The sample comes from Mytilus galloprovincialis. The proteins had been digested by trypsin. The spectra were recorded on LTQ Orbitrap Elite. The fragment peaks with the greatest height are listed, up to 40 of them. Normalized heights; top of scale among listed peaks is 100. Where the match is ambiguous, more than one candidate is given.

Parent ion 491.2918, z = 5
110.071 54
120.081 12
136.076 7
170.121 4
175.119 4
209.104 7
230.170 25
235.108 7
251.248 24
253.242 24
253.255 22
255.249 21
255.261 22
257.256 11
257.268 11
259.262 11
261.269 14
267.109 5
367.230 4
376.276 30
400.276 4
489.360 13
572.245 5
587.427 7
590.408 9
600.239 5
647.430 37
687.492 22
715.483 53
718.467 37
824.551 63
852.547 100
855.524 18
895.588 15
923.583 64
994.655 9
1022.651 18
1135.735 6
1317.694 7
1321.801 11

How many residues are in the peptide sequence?
Its length is 16 residues.

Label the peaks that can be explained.
110.07 H immonium | 120.08 F immonium | 209.10 internal-HA | 230.17 tag ion | 267.11 internal-EH | 376.28 y1 | 489.36 y2 | 587.43 b1 | 590.41 y3 | 647.43 y4 | 687.49 a2 | 715.48 b2 | 718.47 y5 | 824.55 a3 | 852.55 b3 | 855.52 y6 | 895.59 a4 | 923.58 b4 | 994.66 a5 | 1022.65 b5 | 1135.74 b6 | 1317.69 y10 | 1321.80 b8

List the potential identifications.
[TMT6plex]-K[TMT6plex]QHAVLAN[Deamidated]FEHAGTLK[TMT6plex]
Confidence: 95%

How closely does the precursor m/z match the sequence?
Error +0.8 ppm vs. calculated m/z 491.2914.

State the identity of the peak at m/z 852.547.
m/z 852.547 corresponds to b3, i.e. the first 3 residues (KQH), charge 1+.